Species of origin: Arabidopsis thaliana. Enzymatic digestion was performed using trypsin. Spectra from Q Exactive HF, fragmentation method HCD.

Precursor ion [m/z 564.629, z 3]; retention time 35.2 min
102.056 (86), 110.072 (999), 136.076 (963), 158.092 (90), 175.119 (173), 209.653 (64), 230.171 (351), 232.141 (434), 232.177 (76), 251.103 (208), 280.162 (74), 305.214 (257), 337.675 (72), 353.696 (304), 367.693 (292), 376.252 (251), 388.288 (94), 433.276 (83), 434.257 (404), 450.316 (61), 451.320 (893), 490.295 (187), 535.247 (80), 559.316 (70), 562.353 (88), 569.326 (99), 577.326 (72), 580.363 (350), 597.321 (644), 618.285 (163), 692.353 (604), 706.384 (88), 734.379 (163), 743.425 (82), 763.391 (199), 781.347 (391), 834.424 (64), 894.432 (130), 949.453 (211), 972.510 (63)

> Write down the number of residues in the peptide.
Length: 10 residues.

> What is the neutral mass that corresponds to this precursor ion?
That works out to 1690.865 Da: (m/z − 1.00728) × 3.

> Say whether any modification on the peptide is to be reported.
Yes: a TMTpro tag on the N-terminus, deamidation on Q9 and a TMTpro tag on K10.

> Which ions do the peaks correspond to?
[(451.32, "y1+"), (580.36, "y2+"), (743.43, "y3+"), (376.25, "b1+"), (490.30, "b2+"), (577.33, "b3+"), (692.35, "b4+"), (763.39, "b5+"), (834.42, "b6+"), (949.45, "b7+"), (562.35, "y2-H2O+"), (559.32, "b3-H2O+"), (136.08, "Imm-Y"), (305.21, "whole tag")]

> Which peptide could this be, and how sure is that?
[TMTpro]-ANSDAADYQ[Deamidated]K[TMTpro] - 0.99

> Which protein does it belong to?
Small ribosomal subunit protein eS6z (RPS6A, O48549), residues 206 to 215; it is shared, with other genes numbering 4.